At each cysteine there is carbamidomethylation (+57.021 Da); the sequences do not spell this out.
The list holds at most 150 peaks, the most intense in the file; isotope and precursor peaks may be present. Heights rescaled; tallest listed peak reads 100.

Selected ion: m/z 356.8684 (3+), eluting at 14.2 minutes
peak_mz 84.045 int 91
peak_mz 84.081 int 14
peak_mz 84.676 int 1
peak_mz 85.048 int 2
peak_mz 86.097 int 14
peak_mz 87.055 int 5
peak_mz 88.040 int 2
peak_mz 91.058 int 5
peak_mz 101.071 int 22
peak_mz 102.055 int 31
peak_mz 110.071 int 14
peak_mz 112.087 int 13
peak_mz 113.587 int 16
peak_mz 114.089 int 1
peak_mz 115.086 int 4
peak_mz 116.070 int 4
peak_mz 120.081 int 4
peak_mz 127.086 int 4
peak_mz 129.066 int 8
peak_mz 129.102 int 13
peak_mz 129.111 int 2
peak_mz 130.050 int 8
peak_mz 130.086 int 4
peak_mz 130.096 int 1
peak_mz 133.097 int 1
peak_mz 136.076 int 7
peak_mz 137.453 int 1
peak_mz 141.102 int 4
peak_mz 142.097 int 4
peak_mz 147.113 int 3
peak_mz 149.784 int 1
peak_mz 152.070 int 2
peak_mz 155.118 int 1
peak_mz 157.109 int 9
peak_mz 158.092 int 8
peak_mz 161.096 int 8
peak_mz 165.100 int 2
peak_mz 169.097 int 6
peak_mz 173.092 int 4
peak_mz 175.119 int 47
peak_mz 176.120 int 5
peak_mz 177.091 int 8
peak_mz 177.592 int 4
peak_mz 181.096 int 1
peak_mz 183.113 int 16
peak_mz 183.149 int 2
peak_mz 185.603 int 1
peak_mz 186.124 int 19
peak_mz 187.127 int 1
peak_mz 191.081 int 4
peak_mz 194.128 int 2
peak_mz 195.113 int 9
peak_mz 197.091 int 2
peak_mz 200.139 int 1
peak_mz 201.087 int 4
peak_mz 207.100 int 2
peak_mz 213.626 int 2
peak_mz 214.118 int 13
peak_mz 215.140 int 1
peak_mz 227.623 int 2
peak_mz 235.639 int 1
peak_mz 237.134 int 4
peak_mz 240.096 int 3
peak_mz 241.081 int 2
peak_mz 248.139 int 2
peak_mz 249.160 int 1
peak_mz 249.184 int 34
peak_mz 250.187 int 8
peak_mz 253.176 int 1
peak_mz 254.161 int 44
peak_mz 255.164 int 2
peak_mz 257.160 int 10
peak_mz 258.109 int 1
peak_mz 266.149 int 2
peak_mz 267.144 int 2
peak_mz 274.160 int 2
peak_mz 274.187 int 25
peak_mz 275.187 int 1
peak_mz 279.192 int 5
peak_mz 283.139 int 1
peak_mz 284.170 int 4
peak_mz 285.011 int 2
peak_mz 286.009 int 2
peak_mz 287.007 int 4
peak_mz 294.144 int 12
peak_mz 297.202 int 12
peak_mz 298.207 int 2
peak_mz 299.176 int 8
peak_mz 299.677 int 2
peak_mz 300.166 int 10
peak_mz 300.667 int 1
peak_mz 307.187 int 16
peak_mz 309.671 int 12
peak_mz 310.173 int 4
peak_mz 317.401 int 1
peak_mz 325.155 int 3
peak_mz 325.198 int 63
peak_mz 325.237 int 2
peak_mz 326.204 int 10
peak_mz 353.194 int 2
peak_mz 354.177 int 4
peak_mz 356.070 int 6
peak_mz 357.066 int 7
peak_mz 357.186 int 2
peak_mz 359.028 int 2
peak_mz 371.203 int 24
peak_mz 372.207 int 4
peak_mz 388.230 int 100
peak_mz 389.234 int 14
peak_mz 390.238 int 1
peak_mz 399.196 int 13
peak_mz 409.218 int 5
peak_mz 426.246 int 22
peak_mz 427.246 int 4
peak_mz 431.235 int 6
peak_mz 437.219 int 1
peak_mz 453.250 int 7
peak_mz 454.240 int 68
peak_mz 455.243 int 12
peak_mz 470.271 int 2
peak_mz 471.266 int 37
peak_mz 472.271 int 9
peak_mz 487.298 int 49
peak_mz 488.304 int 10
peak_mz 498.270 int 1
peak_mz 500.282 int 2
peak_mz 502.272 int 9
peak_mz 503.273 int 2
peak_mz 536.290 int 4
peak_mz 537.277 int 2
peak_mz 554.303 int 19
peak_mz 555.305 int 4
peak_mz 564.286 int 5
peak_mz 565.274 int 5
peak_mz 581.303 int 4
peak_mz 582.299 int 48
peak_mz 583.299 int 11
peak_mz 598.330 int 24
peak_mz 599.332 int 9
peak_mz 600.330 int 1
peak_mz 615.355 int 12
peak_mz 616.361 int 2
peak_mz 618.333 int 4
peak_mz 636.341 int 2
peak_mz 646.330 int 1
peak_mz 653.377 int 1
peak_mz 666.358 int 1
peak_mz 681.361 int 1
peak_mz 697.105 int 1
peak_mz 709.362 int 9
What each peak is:
m/z 175.119: y1 +R
m/z 274.187: y2 +V
m/z 388.230: y3 +N
m/z 487.298: y4 +V
m/z 615.355: y5 +Q
m/z 254.161: b2 +RP
m/z 325.198: b3 +A
m/z 454.240: b4 +E
m/z 227.623: b4(2+)
m/z 582.299: b5 +Q
m/z 681.361: b6 +V
m/z 157.109: y1-H2O
m/z 158.092: y1-NH3
m/z 257.160: y2-NH3
m/z 371.203: y3-NH3
m/z 470.271: y4-NH3
m/z 235.639: y4-NH3(2+)
m/z 598.330: y5-NH3
m/z 237.134: b2-NH3
m/z 307.187: b3-H2O
m/z 564.286: b5-H2O
m/z 565.274: b5-NH3
m/z 283.139: b5-NH3(2+)
m/z 129.111: a1
m/z 297.202: a3
m/z 426.246: a4
m/z 554.303: a5
m/z 141.102: int PA-CO
m/z 169.097: int PA
m/z 173.092: int AE-CO
m/z 186.124: int VN-CO
m/z 201.087: int AE
m/z 214.118: int VN
m/z 240.096: int EQ-H2O
m/z 258.109: int EQ
m/z 84.045: Imm-E-H2O
m/z 87.055: Imm-N
m/z 101.071: Imm-Q
m/z 102.055: Imm-E
m/z 112.087: Imm-R-NH3
m/z 85.048: Imm-E-H2O+i
m/z 176.120: y1+i
m/z 187.127: int VN-CO+i
m/z 255.164: b2+i
m/z 298.207: a3+i
m/z 326.204: b3+i
m/z 372.207: y3-NH3+i
m/z 389.234: y3+i
m/z 390.238: y3+2i
m/z 427.246: a4+i
m/z 455.243: b4+i
m/z 488.304: y4+i
m/z 555.305: a5+i
m/z 583.299: b5+i
m/z 599.332: y5-NH3+i
m/z 600.330: y5-NH3+2i
m/z 616.361: y5+i
Leading candidate: RPAEQVNVR (near certain, 99%)
Modifications: none
Molecular formula: C44H77N17O14
Explained intensity: 66%
Bond coverage: 7 of 8
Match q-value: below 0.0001
Precursor neutral mass: 1067.583 Da

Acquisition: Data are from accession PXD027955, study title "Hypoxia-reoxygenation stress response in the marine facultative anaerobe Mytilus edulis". organism=Mytilus edulis. The sample: material: digestive gland mitochondria; extract: phosphoprotein enrichment; treatment: hypoxia-reoxygenation (10 min anoxia, 15 min reoxygenation). The peptides result from digestion with trypsin. The instrument was Q Exactive.